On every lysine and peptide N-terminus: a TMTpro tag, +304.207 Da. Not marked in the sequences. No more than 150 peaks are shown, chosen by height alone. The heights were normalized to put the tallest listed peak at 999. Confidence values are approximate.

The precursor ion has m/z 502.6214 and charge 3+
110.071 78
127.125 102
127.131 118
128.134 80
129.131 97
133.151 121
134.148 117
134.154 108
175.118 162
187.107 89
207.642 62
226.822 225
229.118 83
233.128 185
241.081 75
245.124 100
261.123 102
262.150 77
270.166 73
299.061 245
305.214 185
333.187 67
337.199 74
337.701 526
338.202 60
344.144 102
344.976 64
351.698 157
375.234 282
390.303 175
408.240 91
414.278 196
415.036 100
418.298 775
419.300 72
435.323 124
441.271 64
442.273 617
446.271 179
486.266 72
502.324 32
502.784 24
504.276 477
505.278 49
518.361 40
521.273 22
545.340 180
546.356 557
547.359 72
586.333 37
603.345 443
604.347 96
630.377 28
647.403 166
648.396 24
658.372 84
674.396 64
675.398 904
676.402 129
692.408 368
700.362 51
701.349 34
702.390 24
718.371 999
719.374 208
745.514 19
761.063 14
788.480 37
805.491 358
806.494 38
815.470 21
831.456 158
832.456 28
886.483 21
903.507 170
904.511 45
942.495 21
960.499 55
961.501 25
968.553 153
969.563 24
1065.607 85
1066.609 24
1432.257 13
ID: IQEIDVELSR
Confidence: almost certain
Alternative assignments: nothing close
Mods: only the fixed ones
Elemental formula: C59[13C]7H113N15[15N]2O22
Calculated monoisotopic mass: 1504.8422 Da
Precursor error: +0.1 ppm
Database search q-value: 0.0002
Protein match: PLD phosphodiesterase domain-containing protein (Bd1257, Q6MNJ6)
Organism: Bdellovibrio bacteriovorus
Fragment matches: 718.371 (y6); 675.398 (b3); 418.298 (b1); 546.356 (b2); 504.276 (y4); 603.345 (y5); 375.234 (y3); 719.374 (y6 isotope); 305.214 (cleaved tag); 390.303 (a1); 903.507 (b5); 647.403 (a3); 175.118 (y1); 831.456 (y7); 676.402 (b3 isotope); 133.151 (reporter); 127.131 (reporter); 134.148 (reporter); 134.154 (reporter); 127.125 (reporter); 344.144 (int DVE); 245.124 (y2-NH3); 129.131 (reporter); 604.347 (y5 isotope); 658.372 (b3-NH3); 229.118 (int ID); 128.134 (reporter); 262.150 (y2); 419.300 (b1 isotope); 547.359 (b2 isotope); 486.266 (y4-H2O); 960.499 (y8); 700.362 (y6-H2O); 505.278 (y4 isotope); 904.511 (b5 isotope); 518.361 (a2); 788.480 (b4); 701.349 (y6-NH3); 832.456 (y7 isotope); 961.501 (y8 isotope); 886.483 (b5-NH3); 942.495 (y8-H2O)
Another precursor seems to contribute: HPYLFVIGTR (3+), giving 333.187 (y3); 446.271 (y4); 545.340 (y5); 692.408 (y6); 702.390 (b3); 805.491 (y7); 815.470 (b4); 968.553 (y8); 1065.607 (y9)

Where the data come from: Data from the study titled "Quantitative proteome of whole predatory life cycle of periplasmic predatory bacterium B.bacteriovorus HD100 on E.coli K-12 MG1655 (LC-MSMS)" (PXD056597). Sample origin: Bdellovibrio bacteriovorus HD100. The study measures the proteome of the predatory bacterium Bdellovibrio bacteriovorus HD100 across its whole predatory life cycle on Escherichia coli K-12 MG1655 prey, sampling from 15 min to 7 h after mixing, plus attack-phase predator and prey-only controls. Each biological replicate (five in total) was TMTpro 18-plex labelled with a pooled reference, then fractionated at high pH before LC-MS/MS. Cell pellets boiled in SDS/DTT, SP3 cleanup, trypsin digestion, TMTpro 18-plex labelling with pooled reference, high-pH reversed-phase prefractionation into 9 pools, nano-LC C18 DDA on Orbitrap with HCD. Conditions of this sample: strain: HD100 and K-12 MG1655; material: cell pellet; genotype: wild type; medium: Ca/HEPES buffer. Protease used: trypsin. Acquired on Orbitrap Fusion Lumos.